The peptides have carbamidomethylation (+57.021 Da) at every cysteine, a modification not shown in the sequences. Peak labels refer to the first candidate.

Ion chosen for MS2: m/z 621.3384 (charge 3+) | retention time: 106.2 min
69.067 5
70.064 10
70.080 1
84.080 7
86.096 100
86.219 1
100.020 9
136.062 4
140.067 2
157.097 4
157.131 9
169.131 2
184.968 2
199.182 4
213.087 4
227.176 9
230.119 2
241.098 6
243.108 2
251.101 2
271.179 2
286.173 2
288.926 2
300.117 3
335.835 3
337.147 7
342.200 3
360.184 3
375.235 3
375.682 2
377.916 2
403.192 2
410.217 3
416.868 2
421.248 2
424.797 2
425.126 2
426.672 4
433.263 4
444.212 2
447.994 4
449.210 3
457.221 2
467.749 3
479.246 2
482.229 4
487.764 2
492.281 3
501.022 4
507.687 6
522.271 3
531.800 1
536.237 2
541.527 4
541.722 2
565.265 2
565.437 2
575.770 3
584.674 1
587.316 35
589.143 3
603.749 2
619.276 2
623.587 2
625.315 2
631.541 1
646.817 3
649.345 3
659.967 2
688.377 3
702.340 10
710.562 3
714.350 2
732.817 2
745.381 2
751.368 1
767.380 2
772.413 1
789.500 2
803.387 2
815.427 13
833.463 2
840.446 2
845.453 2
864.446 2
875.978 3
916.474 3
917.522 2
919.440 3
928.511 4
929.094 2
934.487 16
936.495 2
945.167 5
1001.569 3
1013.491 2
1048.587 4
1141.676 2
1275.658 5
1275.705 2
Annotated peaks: 375.235 [y3], 587.316 [y5], 702.340 [y6], 815.427 [y7], 928.511 [y8], 934.487 [b9], 271.179 [y2-NH3], 845.453 [b8-H2O], 916.474 [b9-H2O], 199.182 [int. LI-CO], 213.087 [int. DP], 227.176 [int. LI], 251.101 [int. SY], 300.117 [int. PDS], 342.200 [int. LID], 70.064 [imm(P)], 86.096 [imm(L/I)]
Shortlist:
1. IDGLSYTLALIDPDSIR (90%)
Protein match: DNA polymerase sliding clamp (dnaN, I3R107) | Measured neutral mass: 1860.993 Da | Stretches of unproven order: I1-A9, P13-D14, S15-R17

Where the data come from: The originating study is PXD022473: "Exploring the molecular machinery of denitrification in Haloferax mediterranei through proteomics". Material from Haloferax mediterranei ATCC 33500 was analysed. Peptides were produced with trypsin as the protease. Fragmentation was done with CID.